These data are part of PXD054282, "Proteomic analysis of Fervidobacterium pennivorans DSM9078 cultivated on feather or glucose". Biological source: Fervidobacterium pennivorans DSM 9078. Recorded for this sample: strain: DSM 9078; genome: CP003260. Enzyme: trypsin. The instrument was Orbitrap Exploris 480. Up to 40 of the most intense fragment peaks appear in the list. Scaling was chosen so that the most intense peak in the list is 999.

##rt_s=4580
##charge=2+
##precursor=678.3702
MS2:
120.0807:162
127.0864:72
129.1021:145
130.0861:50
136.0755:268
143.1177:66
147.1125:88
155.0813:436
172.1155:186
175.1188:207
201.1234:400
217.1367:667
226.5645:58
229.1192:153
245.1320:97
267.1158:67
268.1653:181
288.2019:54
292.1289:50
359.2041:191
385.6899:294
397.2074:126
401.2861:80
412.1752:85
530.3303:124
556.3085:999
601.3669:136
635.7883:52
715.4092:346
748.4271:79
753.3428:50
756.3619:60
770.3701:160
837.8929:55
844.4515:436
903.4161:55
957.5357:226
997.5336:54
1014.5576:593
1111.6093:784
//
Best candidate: MIPGLENAEILR [99%]
Mods: none | Cleavages seen: 10 of 11 | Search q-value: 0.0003 | Source protein: Methylenetetrahydrofolate--tRNA-(uracil-5-)-methyltransferase TrmFO (trmFO, H9UA67) | Residues: 299-310 | Species: Fervidobacterium pennivorans | Order taken from the database: M1-I2
Fragment ions: [(175.12, "y1"), (288.20, "y2"), (401.29, "y3"), (530.33, "y4"), (601.37, "y5"), (715.41, "y6"), (844.45, "y7"), (957.54, "y8"), (1014.56, "y9"), (1111.61, "y10"), (556.31, "y10²⁺"), (245.13, "b2"), (997.53, "y9-NH3"), (217.14, "a2"), (127.09, "PG-CO internal"), (155.08, "PG internal"), (268.17, "IPG internal"), (397.21, "PGLE internal")]